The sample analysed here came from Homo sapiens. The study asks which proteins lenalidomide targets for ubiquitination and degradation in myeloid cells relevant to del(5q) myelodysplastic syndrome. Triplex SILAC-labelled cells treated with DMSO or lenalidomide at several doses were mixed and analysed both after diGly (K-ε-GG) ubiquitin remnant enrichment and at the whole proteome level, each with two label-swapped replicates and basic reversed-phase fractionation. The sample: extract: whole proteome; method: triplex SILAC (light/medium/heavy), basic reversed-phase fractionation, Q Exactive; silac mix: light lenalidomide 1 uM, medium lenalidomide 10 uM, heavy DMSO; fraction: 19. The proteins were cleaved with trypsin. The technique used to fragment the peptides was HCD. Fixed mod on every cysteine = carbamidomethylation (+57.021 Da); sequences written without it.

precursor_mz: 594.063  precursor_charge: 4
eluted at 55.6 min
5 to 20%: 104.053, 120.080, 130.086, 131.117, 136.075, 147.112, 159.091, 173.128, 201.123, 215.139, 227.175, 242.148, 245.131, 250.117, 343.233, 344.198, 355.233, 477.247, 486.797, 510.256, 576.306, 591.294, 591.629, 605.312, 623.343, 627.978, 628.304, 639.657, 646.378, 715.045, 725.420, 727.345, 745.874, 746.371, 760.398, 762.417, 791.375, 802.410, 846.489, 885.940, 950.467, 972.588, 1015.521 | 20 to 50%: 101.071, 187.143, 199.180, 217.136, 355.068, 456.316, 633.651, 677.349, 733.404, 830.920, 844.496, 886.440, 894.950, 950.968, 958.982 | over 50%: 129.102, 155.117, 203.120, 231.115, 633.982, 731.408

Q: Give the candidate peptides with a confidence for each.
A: {"VMLLQQGLNDRSDAVKQAMQK": "firm, 99%"}

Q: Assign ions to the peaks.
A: 129.102 (y1-H2O), 203.120 (a2), 231.115 (b2), 894.950 (y16 2+), 830.920 (y15 2+), 958.982 (y17 2+), 733.404 (y6), 101.071 (imm. Q), 886.440 (y16-NH3 2+), 950.968 (y17-NH3 2+ M+1), 677.349 (y18 3+), 950.467 (y17-NH3 2+), 715.045 (y19 3+), 344.198 (b3), 147.112 (y1), 104.053 (imm. M), 639.657 (y17 3+), 1015.521 (y18 2+), 746.371 (y13 2+ M+1), 477.247 (y4), 802.410 (y14 2+), 130.086 (y1-NH3), 355.233 (internal LLQ), 885.940 (y16-H2O 2+), 745.874 (y13 2+)

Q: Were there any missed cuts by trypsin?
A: 2 missed: after R11 and K16.

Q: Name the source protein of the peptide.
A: Condensin complex subunit 3 (NCAPG, Q9BPX3), residues 247 to 267.

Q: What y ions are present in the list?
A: y1, y4, y6, y13, y14, y15, y16, y17, y18 and y19.